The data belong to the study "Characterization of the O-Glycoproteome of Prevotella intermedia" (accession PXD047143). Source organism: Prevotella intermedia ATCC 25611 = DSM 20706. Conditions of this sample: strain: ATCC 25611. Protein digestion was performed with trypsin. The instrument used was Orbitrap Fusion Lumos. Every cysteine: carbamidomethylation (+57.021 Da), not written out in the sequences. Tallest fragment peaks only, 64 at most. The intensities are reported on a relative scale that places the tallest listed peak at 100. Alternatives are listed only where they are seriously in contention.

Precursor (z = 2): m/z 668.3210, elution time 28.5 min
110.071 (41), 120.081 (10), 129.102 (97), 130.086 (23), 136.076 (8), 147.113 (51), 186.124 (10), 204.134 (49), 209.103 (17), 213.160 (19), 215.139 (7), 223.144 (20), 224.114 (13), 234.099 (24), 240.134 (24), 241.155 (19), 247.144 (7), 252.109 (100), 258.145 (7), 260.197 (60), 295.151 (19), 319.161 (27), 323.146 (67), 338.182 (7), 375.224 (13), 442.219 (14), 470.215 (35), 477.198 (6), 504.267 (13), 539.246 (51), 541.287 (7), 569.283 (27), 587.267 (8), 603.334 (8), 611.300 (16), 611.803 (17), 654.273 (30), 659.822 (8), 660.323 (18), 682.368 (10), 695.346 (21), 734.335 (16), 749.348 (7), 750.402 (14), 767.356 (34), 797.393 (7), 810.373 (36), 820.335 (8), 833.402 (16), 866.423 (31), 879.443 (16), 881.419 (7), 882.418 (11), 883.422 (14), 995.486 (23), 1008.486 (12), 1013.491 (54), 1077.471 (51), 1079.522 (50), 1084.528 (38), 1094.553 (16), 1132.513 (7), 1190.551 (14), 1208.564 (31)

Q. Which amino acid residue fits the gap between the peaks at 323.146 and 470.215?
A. Observed 147.069, residue mass 147.068, matched to phenylalanine (F).

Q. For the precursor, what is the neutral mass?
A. Mass (neutral) 1334.627 Da, computed as (m/z − 1.00728) × 2.

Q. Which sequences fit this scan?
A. GGHAFVIDGYDGK
Confidence in the match: 99%
Close rivals: none in contention

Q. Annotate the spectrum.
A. 147.113 y1 +K, 204.134 y2 +G, 319.161 y3 +D, 539.246 y5 +GY, 654.273 y6 +D, 767.356 y7 +I, 866.423 y8 +V, 1013.491 y9 +F, 1084.528 y10 +A, 611.300 y11 2+ +H, 252.109 b3 +GGH, 323.146 b4 +A, 470.215 b5 +F, 569.283 b6 +V, 682.368 b7 +I, 797.393 b8 +D, 1132.513 b11 +GYD, 129.102 y1-H2O, 130.086 y1-NH3, 186.124 y2-H2O, 749.348 y7-H2O, 995.486 y9-H2O, 234.099 b3-H2O, 224.114 a3, 295.151 a4, 442.219 a5, 541.287 a6, 209.103 internal HA, 213.160 internal VI, 247.144 internal FV, 110.071 imm. H, 120.081 imm. F, 136.076 imm. Y, 611.803 y11 2+ 13C

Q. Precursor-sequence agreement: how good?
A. Error in ppm: +1.4 (calculated m/z 668.3200).